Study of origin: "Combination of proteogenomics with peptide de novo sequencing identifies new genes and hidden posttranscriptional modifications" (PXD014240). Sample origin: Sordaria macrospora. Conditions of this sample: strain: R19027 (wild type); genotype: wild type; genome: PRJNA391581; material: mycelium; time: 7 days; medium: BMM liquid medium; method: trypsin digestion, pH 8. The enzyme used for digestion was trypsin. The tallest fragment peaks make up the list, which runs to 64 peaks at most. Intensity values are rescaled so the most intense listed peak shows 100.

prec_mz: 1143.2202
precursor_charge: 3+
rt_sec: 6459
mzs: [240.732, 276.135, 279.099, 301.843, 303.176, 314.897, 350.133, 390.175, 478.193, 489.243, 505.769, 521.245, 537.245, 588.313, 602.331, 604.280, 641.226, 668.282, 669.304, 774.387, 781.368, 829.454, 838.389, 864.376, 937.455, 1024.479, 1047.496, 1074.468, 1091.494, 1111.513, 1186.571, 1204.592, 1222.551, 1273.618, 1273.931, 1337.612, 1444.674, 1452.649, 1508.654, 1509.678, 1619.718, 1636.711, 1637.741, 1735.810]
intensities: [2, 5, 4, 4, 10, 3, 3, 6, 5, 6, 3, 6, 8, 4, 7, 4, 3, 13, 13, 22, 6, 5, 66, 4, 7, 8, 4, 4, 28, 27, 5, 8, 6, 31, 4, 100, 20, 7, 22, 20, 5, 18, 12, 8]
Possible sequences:
1. YDAQTDAVNIIFQNVVQGNPESSVGLMSM(+15.99)AGR (prob. 0.55)
2. YDAQTDAVNIIFQNVVQGNPESSVGLM(+15.99)SMAGR (prob. 0.35)
Precursor neutral mass: 3426.639 Da
Interpreted peaks, taking the likeliest candidate: y3 (303.176), y5 (537.245), y6 (668.282), y7 (781.368), y8 (838.389), y9 (937.455), y10 (1024.479), y11 (1111.513), y13 (1337.612), y13++ (669.304), y15 (1508.654), y16 (1636.711), y17 (1735.810), b2 (279.099), b3 (350.133), b4 (478.193), b8 (864.376), b10 (1091.494), b11 (1204.592), y6-CH4SO (604.280), y8-CH4SO (774.387), y12-H2O (1222.551), y15-CH4SO (1444.674), y16-NH3 (1619.718), y24-H2O++ (1273.618), b10-NH3 (1074.468), b11-H2O (1186.571), int FQ (276.135), int FQN (390.175), int FQNV (489.243)